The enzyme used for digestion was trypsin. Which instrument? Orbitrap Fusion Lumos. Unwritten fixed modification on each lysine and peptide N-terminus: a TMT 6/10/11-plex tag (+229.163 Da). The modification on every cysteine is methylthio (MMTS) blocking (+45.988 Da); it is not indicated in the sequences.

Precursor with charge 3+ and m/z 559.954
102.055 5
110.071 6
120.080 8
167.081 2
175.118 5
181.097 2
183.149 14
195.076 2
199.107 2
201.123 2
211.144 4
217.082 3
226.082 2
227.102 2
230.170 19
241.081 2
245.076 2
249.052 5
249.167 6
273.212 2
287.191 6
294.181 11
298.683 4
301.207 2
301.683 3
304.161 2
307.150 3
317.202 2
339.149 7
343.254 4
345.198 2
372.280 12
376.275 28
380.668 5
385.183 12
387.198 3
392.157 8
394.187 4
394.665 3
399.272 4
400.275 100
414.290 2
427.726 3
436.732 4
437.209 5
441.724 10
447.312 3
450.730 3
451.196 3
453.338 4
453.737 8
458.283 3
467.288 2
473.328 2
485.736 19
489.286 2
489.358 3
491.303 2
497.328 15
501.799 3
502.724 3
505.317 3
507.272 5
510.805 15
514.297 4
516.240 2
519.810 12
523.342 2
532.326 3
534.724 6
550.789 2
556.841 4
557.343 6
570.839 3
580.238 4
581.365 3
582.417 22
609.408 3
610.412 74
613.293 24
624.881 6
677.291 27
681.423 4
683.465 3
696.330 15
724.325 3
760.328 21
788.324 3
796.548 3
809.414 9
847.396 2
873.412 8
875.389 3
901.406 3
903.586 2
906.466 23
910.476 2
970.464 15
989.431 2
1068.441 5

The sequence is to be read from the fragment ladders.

Precursor m/z = 559.954, charge = 3+, neutral mass = 1676.840 Da.

For the y series, read from the C-terminus and start from water plus a proton (19.018):
y1 175.118: +156.100 = R
y2 304.161: +129.043 = E
y3 451.196: +147.035 = M(+15.99)
y4 580.238: +129.042 = E
y5 677.291: +97.053 = P
y ion 1068.441: +391.150 = an unread stretch
From the end of the y ladder to the whole peptide (MH+): 609.41 = an unread stretch

For the b series, read from the N-terminus and start from a proton (1.007):
b1 287.191: +286.184 = G with the terminal +229.16
b2 400.275: +113.084 = L/I
b3 497.328: +97.053 = P
b4 610.412: +113.084 = L/I

From these steps alone: GLPL[391.150]PEM[+15.9949]ER. Read L as L or I.

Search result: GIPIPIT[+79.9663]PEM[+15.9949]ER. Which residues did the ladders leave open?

391.150 Da is PIT[+79.9663], whose residues add up to 391.151.
Whole peptide: calculated 1676.841 Da, measured 1676.840.

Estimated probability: 99%
Assignments: {"Imm-E": 102.055, "y1": 175.118, "int. IP-CO": 183.149, "int. PE-CO": 199.107, "int. IP": 211.144, "int. PE": 227.102, "tag ion": 230.170, "b1": 287.191, "y2": 304.161, "y5-CH4SO^2": 307.150, "y5^2": 339.149, "a2": 372.280, "y6-H3PO4^2": 380.668, "y3-CH4SO": 387.198, "int. PIT[+79.9663]": 392.157, "b2": 400.275, "y7-H3PO4^2": 437.209, "y3": 451.196, "y8-H3PO4^2": 485.736, "b3": 497.328, "y8-CH4SO^2": 502.724, "y4-CH4SO": 516.240, "y8^2": 534.724, "y4": 580.238, "a4": 582.417, "b4": 610.412, "y5-CH4SO": 613.293, "y5": 677.291, "y11^2": 696.330, "y6-H3PO4": 760.328, "y7-H3PO4": 873.412, "b7-H3PO4": 903.586, "y8-H3PO4": 970.464, "y8": 1068.441}